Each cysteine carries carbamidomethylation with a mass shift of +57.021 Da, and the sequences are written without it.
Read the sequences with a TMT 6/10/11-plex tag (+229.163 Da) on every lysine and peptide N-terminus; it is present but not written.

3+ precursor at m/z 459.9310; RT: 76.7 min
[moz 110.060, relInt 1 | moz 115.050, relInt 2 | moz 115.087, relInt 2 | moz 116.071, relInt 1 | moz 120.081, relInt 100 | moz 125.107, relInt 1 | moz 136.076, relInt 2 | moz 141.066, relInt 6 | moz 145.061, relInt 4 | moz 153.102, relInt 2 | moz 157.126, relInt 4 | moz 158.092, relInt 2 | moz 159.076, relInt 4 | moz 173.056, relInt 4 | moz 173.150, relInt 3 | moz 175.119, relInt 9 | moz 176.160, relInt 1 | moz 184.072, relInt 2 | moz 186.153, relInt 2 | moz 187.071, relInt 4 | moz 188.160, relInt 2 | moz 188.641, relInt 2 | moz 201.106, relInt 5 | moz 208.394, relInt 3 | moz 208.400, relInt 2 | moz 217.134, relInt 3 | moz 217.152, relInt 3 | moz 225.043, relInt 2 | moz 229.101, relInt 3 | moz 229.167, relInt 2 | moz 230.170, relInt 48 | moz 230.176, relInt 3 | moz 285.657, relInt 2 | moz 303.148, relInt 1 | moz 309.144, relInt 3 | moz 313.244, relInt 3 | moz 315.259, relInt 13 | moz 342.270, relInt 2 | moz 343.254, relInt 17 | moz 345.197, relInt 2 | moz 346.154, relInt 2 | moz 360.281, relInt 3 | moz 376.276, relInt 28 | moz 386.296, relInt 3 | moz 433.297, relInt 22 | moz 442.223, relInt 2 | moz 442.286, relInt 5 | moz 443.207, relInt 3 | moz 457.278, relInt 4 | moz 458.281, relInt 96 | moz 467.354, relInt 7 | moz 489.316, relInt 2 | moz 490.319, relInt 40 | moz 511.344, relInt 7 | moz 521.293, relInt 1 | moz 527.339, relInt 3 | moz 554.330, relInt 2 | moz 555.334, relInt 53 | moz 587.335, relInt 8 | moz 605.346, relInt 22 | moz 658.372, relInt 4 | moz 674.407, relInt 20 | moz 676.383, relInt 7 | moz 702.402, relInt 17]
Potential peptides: {"LDPFADGGK": 0.99}
Calculated monoisotopic mass: 1376.7706 Da; Intensity explained: 81%; Bond coverage: 8 of 8
Explained peaks: immonium F = 120.08, b2 = 458.28, b3 = 555.33, whole tag = 230.17, y3 = 490.32, y1 = 376.28, y4 = 605.35, y2 = 433.30, a4 = 674.41, b4 = 702.40, b1 = 343.25, a1 = 315.26, y4-H2O = 587.34, y5 = 676.38, DG internal = 173.06, DG-CO internal = 145.06, y5-H2O = 658.37, AD internal = 187.07, AD-CO internal = 159.08, y2 2+ = 217.15, a3 = 527.34, GG internal = 115.05, y1 2+ = 188.64

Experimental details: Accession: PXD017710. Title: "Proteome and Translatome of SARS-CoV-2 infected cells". Species of origin: Homo sapiens. Recorded for this sample: run type: fraction series; material: cells; fraction: 4. Enzymatic digestion was performed using trypsin. The peptide ions were fragmented by HCD; the mass spectrometer was Q Exactive HF.